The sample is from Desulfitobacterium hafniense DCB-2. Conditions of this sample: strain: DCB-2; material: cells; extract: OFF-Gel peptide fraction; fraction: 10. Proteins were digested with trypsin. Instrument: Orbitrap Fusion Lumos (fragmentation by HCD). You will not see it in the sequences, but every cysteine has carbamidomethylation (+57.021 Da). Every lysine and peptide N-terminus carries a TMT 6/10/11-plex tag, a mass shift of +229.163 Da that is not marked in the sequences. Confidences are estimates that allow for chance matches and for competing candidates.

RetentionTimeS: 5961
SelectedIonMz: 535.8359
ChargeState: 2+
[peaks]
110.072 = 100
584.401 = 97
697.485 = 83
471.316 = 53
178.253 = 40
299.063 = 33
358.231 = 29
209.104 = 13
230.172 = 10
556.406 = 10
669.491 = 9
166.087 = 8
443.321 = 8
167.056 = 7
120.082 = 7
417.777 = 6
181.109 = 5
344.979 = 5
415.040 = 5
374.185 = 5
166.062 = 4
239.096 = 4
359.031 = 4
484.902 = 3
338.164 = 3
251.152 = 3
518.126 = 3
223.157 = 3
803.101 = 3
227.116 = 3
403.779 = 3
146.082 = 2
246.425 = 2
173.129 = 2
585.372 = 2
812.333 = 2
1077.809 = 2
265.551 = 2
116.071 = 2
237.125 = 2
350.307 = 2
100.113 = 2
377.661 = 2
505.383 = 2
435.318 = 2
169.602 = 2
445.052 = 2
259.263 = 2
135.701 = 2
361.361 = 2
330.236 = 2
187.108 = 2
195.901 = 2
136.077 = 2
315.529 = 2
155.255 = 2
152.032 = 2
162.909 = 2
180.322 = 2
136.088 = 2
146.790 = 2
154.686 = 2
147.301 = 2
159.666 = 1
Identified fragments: {"immonium H": 110.072, "immonium F": 120.082, "y1": 166.087, "internal HA-CO": 181.109, "internal HA": 209.104, "internal LH-CO": 223.157, "whole tag": 230.172, "y2": 237.125, "internal LH": 251.152, "a1": 330.236, "b1": 358.231, "y3": 374.185, "b5^2+": 417.777, "a2": 443.321, "b2": 471.316, "a3": 556.406, "b3": 584.401, "a4": 669.491, "b4": 697.485}
Proposed sequence: QLLLHAF (95%)
Chemical formula: C49[13C]4H84N11[15N]O11 | Precursor mass error: +8.0 ppm | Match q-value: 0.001 | Species: Desulfitobacterium hafniense | Peptide ends: one end was not made by the enzyme | Order not shown by the fragments: none